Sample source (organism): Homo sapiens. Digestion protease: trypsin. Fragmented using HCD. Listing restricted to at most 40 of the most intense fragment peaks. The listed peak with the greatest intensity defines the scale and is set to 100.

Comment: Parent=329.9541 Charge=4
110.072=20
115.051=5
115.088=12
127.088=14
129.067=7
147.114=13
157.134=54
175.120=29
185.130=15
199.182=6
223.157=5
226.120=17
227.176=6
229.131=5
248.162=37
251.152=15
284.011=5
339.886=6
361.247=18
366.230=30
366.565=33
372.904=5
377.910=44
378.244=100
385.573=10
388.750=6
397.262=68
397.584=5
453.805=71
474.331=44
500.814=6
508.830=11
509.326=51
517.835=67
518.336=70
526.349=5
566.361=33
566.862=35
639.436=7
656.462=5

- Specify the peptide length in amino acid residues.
  It has 12 residues.

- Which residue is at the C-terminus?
  R (arginine).

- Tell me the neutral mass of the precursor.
  Subtract 1.00728 from the m/z and multiply the result by 4: 1315.787 Da.

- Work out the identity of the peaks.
  175.120: y1, 656.462: y5, 397.262: y6(2+), 453.805: y7(2+), 517.835: y8(2+), 566.361: y9(2+), 377.910: y9(3+), 129.067: b2, 526.349: y4-17, 639.436: y5-17, 388.750: y6-17(2+), 509.326: y8-17(2+), 115.051: internal GG, 223.157: internal LH-28, 226.120: internal PQ, 251.152: internal LH, 110.072: H immonium, 518.336: y8(2+)+i, 566.862: y9(2+)+i

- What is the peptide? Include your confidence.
  1. AGGPQLHLVIRR	0.99

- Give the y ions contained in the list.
  y1, y5, y6, y7, y8 and y9.

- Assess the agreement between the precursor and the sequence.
  Calculated m/z: 329.9532; error: +2.7 ppm.

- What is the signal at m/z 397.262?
  The ion observed at m/z 397.262 is y6(2+). It represents the last 6 residues (HLVIRR), charge 2+.

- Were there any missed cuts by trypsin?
  The missed-cleavage count is 1, with no cut after R11.